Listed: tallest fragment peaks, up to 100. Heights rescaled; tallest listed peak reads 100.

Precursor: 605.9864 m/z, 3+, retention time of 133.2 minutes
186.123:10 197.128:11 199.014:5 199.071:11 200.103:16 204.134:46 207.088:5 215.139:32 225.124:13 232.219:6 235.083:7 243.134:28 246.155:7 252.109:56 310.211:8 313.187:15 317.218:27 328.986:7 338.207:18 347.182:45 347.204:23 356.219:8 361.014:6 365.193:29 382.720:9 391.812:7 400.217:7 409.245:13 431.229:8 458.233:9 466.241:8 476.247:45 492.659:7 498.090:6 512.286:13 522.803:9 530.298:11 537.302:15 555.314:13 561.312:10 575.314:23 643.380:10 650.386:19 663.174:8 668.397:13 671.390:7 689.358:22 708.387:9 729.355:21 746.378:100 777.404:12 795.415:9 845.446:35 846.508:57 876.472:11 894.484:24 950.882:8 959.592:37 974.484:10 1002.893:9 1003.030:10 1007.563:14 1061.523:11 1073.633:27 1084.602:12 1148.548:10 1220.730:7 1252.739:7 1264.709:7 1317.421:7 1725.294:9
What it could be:
* ELIAQLSSEVGNVETAR: confident, 99%
Mods: none | Chemical formula: C76H130N22O29 | Backbone bonds with an ion: 13 of 16 | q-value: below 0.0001 | Taxon: Chlorobaculum tepidum | Neutral mass: 1814.937 Da | Order not shown by the fragments: E1-L2, A4-Q5, A16-R17
Peak annotations: 746.378 y7, 476.247 y4, 845.446 y8, 215.139 a2, 243.134 b2, 575.314 y5, 347.204 y3, 689.358 y6, 729.355 y7-NH3, 650.386 b6-H2O, 338.207 b3-H2O, 200.103 int(AQ), 313.187 int(IAQ), 537.302 b5-H2O, 555.314 b5, 225.124 b2-H2O, 668.397 b6, 409.245 b4-H2O, 1061.523 y10, 1148.548 y11, 974.484 y9, 458.233 y4-H2O, 356.219 b3, 400.217 int(AQLS), 246.155 y2
Further peaks fit a co-eluting peptide: HNLPVFSVIGK (2+, m/z 605.85): 204.134 y2, 252.109 b2, 317.218 y3, 365.193 b3, 561.312 b5, 708.387 b6, 795.415 b7, 846.508 y8, 894.484 b8, 959.592 y9, 1007.563 b9, 1073.633 y10

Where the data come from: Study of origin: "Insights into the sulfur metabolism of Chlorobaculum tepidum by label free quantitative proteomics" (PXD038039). The sample material stems from Chlorobaculum tepidum TLS. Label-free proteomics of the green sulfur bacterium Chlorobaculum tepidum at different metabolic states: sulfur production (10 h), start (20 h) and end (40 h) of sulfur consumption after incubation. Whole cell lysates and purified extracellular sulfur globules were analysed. Experimental condition: material: whole cell lysate; time: 40 hours post incubation. enzyme=trypsin. Peptides were fragmented with HCD.